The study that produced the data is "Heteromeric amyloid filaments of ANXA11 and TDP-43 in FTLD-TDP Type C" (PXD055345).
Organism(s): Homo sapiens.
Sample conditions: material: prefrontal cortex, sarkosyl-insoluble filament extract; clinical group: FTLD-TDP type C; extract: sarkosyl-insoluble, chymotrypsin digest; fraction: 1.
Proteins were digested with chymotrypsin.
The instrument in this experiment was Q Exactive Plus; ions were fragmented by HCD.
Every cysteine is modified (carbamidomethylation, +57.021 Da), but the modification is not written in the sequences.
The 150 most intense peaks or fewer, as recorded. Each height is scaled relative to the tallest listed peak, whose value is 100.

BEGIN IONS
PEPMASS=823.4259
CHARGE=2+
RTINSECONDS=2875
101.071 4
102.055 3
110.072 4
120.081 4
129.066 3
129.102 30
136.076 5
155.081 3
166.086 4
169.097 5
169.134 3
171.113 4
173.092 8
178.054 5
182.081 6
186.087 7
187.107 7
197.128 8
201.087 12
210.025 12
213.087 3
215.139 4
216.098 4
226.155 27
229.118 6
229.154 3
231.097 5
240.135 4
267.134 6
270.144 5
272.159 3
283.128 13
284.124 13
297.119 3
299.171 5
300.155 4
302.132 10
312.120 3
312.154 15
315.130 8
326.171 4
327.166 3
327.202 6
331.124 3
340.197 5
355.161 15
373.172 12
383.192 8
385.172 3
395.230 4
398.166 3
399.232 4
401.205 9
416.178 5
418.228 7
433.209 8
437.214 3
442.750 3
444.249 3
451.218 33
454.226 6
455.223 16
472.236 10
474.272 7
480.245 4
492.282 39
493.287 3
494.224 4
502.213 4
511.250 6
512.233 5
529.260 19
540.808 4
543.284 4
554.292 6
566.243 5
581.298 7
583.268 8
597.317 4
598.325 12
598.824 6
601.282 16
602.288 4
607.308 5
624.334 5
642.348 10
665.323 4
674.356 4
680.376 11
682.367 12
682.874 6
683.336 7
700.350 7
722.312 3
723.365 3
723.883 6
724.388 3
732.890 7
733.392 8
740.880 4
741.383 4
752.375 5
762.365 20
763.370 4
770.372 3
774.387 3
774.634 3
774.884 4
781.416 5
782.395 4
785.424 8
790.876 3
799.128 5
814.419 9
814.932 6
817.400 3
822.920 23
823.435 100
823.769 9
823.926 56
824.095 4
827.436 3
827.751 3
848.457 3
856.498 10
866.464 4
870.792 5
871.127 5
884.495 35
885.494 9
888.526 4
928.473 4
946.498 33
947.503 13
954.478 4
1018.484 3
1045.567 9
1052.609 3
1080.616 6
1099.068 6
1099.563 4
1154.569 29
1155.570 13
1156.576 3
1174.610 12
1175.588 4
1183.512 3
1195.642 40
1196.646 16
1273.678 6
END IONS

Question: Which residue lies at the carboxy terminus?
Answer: Phenylalanine, written F.

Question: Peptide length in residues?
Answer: Length: 15 residues.

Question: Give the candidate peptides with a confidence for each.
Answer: AETAVEVPNKDPKTF, probability 99%

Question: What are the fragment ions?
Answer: 166.09 is y1 +F, 267.13 is y2 +T, 395.23 is y3 +K, 492.28 is y4 +P, 607.31 is y5 +D, 946.50 is y8 +PNK, 1045.57 is y9 +V, 1174.61 is y10 +E, 1273.68 is y11 +V, 201.09 is b2 +AE, 302.13 is b3 +T, 373.17 is b4 +A, 472.24 is b5 +V, 601.28 is b6 +E, 700.35 is b7 +V, 1154.57 is b11, 740.88 is b14++ +PKT, 474.27 is y4-H2O, 284.12 is b3-H2O, 355.16 is b4-H2O, 454.23 is b5-H2O, 583.27 is b6-H2O, 173.09 is a2, 444.25 is a5, 814.42 is precursor-H2O++, 272.16 is TAV internal, 300.16 is AVE internal, 326.17 is EVP internal, 327.20 is PKT internal, 340.20 is PNK internal, 401.21 is ETAV internal, 455.22 is PNKD internal, 680.38 is PNKDPK internal, 102.06 is imm(E), 120.08 is imm(F), 493.29 is y4 iso1, 602.29 is b6 iso1, 741.38 is b14++ iso1, 947.50 is y8 iso1, 1155.57 is b11 iso1, 1156.58 is b11 iso2

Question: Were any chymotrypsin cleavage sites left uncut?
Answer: It has none.

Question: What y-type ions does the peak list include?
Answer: y1, y2, y3, y4, y5, y8, y9, y10 and y11.